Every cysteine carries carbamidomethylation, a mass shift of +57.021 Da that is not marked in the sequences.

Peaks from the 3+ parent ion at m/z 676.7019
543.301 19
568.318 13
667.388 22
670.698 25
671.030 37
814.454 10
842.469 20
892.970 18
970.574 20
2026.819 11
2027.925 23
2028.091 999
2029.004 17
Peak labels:
mz,ion
842.47,y7
970.57,y8 +K
543.30,y9 2+ +N[+0.9840]
568.32,b5
667.39,b6 +V
814.45,b7 +F
892.97,b15 2+
670.70,precursor-H2O 3+
671.03,precursor-NH3 3+
2028.09,precursor
ID: RPTVNVFEN[+0.9840]KNKIENPK
Assignment confidence: 85%
Next best: none
PTMs: deamidation on N9; Molecular formula: C89H146N26O28; Mass error: +1.9 ppm

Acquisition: Derived from Chryseobacterium nematophagum. Experimental condition: material: culture supernatant (secreted proteins); genotype: wild type; time: overnight culture; extract: TCA precipitation. The proteins underwent trypsin digestion. These spectra were measured on timsTOF HT.